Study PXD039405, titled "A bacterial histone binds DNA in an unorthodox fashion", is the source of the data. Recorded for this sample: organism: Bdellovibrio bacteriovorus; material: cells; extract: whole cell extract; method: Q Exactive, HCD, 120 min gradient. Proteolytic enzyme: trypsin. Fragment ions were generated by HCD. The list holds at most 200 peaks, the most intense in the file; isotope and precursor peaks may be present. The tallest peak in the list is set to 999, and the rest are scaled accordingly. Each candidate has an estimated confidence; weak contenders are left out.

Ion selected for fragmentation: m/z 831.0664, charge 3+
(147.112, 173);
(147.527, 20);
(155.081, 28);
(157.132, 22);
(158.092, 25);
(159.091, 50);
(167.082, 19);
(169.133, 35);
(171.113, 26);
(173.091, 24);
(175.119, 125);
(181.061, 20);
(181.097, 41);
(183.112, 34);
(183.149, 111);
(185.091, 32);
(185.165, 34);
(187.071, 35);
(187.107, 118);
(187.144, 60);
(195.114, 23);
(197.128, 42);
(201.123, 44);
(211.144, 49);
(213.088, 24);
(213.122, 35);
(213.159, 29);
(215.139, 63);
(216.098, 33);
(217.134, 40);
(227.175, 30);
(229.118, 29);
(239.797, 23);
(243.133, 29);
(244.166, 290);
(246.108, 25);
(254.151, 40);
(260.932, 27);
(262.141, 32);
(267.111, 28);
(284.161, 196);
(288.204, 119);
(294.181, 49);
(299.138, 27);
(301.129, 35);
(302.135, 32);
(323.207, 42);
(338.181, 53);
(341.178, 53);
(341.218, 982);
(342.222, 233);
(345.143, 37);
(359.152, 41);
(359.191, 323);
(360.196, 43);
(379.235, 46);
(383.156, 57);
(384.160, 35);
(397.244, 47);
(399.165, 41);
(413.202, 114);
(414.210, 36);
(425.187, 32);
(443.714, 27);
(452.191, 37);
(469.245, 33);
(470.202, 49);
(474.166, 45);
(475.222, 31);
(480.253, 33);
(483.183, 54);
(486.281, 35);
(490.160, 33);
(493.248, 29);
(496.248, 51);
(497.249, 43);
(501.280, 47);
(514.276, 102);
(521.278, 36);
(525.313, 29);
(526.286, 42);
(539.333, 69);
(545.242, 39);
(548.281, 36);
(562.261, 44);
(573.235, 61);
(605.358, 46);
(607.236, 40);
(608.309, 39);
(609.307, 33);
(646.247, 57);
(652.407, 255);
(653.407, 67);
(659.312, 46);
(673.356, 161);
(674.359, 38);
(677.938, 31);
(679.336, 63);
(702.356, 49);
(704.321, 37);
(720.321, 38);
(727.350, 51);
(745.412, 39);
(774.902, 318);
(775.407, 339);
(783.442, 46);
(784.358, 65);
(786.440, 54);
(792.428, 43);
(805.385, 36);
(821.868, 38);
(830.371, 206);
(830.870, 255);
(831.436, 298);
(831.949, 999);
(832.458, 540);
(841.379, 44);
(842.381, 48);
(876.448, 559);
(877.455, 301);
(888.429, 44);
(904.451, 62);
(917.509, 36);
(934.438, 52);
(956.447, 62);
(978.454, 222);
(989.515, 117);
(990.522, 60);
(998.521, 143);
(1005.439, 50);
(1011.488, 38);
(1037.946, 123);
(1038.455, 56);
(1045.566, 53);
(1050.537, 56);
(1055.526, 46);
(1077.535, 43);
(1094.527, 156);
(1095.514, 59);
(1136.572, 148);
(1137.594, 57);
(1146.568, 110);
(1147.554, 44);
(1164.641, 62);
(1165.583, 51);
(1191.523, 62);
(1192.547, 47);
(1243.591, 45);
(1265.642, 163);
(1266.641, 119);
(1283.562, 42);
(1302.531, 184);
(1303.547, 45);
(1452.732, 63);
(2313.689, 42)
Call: SGTM[Oxidation]DVILAGGTENMSQMPTLPPK
Est. probability: 0.55
Alternatives: SGTMDVILAGGTENM[Oxidation]SQMPTLPPK (0.35)
Same sequence; the site is what is uncertain.
Precursor neutral mass: 2490.177 Da
Fragment matches (top candidate): {"341.218": "y3", "876.448": "a9", "877.455": "a9 13C", "244.166": "y2", "652.407": "y6", "342.222": "y3 13C", "147.112": "y1", "998.521": "y9", "653.407": "y6 13C", "904.451": "b9", "783.442": "y7", "1243.591": "y11", "323.207": "y3-H2O", "607.236": "b6", "720.321": "b7", "345.143": "int TEN", "216.098": "int GGT", "490.160": "b5-H2O", "475.222": "int M[Oxidation]DVI", "171.113": "y3^2+", "246.108": "b3"}